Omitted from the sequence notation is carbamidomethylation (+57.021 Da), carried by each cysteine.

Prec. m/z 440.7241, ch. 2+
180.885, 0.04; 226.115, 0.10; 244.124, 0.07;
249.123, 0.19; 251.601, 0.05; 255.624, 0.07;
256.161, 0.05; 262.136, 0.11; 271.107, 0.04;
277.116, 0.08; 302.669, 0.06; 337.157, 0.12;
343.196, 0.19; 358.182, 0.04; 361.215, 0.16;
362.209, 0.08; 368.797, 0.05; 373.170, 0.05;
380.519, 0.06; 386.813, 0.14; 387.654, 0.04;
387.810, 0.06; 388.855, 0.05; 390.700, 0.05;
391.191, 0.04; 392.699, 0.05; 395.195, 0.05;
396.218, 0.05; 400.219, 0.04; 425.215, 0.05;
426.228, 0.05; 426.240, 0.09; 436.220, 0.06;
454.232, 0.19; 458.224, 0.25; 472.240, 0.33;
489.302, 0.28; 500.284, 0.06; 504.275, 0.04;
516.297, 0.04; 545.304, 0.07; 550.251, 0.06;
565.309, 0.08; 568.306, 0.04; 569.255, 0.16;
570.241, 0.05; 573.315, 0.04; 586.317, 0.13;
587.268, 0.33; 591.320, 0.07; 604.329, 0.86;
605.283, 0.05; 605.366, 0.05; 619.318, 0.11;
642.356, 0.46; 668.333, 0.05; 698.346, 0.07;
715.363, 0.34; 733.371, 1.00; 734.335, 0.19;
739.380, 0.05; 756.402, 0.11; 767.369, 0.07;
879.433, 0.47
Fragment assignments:
y2+: 262.136
y4+: 489.302
y5+: 604.329
y5++: 302.669
y6+: 733.371
b2+: 277.116
b6+: 734.335
y3-H2O+: 343.196
y5-H2O+: 586.317
y6-H2O+: 715.363
y6-H2O++: 358.182
a2+: 249.123
internal EDK: 373.170
internal DKVD: 458.224
internal EDKV: 472.240
Candidate: FEDKVDK
Confidence: confident, 99%
Elemental formula: C39H61N9O14; Calculated mass: 879.4338 Da; Precursor mass error: -0.2 ppm; Bonds covered: 5 of 6; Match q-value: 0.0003; Protein: DNA-directed RNA polymerase subunit beta (rpoB, B8GZW7); Protein positions: 1047-1053; Species: Caulobacter vibrioides; Observed mass: 879.434 Da

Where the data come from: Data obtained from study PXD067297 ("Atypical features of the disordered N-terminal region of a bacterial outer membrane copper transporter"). Derived from Caulobacter vibrioides NA1000. Recorded for this sample: strain: NA1000; medium: PYE. Digestion protease: trypsin. The instrument was timsTOF Pro.